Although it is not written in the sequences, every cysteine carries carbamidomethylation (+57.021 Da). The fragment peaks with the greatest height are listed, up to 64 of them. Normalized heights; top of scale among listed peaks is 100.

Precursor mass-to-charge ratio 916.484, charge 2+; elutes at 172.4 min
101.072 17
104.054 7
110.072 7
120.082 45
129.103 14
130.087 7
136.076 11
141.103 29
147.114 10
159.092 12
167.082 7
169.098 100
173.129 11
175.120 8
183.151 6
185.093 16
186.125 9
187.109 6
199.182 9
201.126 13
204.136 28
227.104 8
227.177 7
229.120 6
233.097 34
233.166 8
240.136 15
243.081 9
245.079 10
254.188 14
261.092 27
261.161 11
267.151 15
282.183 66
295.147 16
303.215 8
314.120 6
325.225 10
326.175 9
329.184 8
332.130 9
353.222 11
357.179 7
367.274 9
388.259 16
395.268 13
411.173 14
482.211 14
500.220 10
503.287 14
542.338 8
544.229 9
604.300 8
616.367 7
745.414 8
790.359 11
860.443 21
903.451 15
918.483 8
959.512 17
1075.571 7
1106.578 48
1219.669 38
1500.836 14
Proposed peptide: EMAPAIIFVDEIDAIGK - almost certain
Modified residues: none; Chemical formula: C83H134N18O26S; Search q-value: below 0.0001; Protein: AAA family ATPase (AFG3, Q5AJC2); Residues whose order the peaks leave open: E1-M2, P4-A5, A14-I15
Fragment ions:
169.098  int. AP
282.183  int. PAI
1106.578  y10
120.082  immonium F
1219.669  y11
233.097  a2
141.103  int. AP-CO
204.136  y2
261.092  b2
860.443  y8
959.512  y9
388.259  y4
240.136  int. APA
411.173  b4-H2O
503.287  y5
129.103  y1-H2O
482.211  b5-H2O
1500.836  y14
201.126  int. ID-CO
395.268  int. PAII
261.161  int. IF
353.222  int. APAI
147.114  y1
245.079  int. DE
500.220  b5
186.125  y2-H2O
332.130  b3
243.081  b2-H2O
199.182  int. II-CO
745.414  y7
542.338  int. PAIIF
233.166  int. IF-CO
616.367  y6
104.054  immonium M
130.087  y1-NH3
227.177  int. II
357.179  int. DAIG
314.120  b3-H2O
187.109  y2-NH3
229.120  int. ID

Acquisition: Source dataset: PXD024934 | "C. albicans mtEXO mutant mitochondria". Sample origin: Candida albicans. Recorded for this sample: material: isolated mitochondria; extract: FASP trypsin digest. Protease used: trypsin. Spectra were acquired by HCD fragmentation; the instrument was LTQ Orbitrap Elite.